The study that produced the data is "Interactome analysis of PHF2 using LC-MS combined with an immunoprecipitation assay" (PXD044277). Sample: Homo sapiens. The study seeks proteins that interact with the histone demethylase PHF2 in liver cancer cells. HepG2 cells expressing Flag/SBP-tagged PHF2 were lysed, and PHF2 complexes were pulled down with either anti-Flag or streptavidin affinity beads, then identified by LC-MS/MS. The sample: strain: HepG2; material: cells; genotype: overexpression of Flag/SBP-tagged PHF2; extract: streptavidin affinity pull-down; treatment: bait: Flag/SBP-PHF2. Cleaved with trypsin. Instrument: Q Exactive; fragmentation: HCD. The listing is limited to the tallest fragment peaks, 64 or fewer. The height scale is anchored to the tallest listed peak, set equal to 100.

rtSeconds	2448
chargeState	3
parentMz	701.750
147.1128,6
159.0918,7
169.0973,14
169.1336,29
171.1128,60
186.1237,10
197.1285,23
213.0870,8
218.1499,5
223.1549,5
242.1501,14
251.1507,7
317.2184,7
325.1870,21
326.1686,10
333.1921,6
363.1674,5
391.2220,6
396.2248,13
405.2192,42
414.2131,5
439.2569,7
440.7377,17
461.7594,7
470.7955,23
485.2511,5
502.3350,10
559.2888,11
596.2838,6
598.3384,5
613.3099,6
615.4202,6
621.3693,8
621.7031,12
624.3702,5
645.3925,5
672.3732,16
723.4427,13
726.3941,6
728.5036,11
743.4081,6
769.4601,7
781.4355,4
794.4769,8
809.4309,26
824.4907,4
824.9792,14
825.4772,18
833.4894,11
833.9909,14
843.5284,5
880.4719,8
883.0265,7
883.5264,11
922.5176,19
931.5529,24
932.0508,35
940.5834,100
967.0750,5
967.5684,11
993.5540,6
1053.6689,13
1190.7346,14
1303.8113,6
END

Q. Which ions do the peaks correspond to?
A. y1 (147.1128); int. AP (169.0973); int. PV-CO (169.1336); b2 (171.1128); int. PV (197.1285); int. PD (213.0870); y2 (218.1499); int. LH-CO (223.1549); b3 (242.1501); int. LH (251.1507); y3 (317.2184); int. PVQ (325.1870); int. IPD (326.1686); int. QAY (363.1674); int. APVQ (396.2248); int. YLH (414.2131); int. IPDI (439.2569); y8²⁺ (470.7955); int. AYLH (485.2511); y4 (502.3350); int. PVQAY (559.2888); y5 (615.4202); y16³⁺ (621.3693); y16³⁺ 13C (621.7031); int. PDIIK(+57.02) (624.3702); int. PVQAYL (672.3732); int. PDIIK(+57.02)V (723.4427); y6 (728.5036); y13²⁺ (769.4601); y14-H2O²⁺ (824.4907); y14-NH3²⁺ (824.9792); y14-NH3²⁺ 13C (825.4772); y14²⁺ (833.4894); y14²⁺ 13C (833.9909); y7 (843.5284); y15²⁺ (883.0265); y15²⁺ 13C (883.5264); y16²⁺ (931.5529); y16²⁺ 13C (932.0508); y8 (940.5834); y17²⁺ (967.0750); y17²⁺ 13C (967.5684); y9 (1053.6689); y10 (1190.7346); y11 (1303.8113)

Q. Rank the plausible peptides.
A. GLAPVQAYLHIPDIIK(+57.02)VAK
Confidence in the match: strong, 90%